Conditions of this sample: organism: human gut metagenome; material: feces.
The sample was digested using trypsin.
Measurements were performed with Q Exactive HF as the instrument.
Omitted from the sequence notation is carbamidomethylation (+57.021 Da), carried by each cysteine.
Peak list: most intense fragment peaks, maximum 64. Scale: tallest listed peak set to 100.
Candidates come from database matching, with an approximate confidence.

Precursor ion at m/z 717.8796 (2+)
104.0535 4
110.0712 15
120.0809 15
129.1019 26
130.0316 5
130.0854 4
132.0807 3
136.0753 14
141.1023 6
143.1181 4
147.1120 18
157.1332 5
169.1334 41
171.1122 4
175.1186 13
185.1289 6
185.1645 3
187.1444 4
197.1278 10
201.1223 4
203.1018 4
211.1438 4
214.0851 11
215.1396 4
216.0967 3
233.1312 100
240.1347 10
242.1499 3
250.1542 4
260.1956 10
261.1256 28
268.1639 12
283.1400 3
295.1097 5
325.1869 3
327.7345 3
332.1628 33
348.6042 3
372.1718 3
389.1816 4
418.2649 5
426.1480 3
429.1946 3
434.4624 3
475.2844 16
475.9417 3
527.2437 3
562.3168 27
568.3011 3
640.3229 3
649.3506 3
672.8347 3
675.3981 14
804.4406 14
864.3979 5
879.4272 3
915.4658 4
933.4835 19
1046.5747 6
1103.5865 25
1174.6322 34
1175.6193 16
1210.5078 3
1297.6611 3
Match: M(ox)IAGLEEISGGTLK
Confidence: 0.99
Next best: -
Modified residues: oxidation on M1; Precursor mass error: +0.7 ppm; Matched intensity: 68%; Cleavages seen: 11 of 13; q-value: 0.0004; Precursor neutral mass: 1433.745 Da; Order not shown by the fragments: M1-I2, G11-T12
What each peak is: 147.1120: y1; 260.1956: y2; 418.2649: y4; 475.2844: y5; 562.3168: y6; 675.3981: y7; 804.4406: y8; 933.4835: y9; 1046.5747: y10; 1103.5865: y11; 1174.6322: y12; 261.1256: b2; 332.1628: b3; 389.1816: b4; 129.1019: y1-H2O; 130.0854: y1-NH3; 915.4658: y9-H2O; 197.1278: b2-CH4SO; 268.1639: b3-CH4SO; 325.1869: b4-CH4SO; 233.1312: a2; 143.1181: GL-CO internal; 157.1332: IA-CO internal; 171.1122: GL internal; 185.1289: IA internal; 187.1444: TL-CO internal; 201.1223: IS internal; 215.1396: TL internal; 216.0967: GGT internal; 242.1499: IAG internal; 372.1718: LEE internal; 429.1946: GLEE internal; 104.0535: immonium M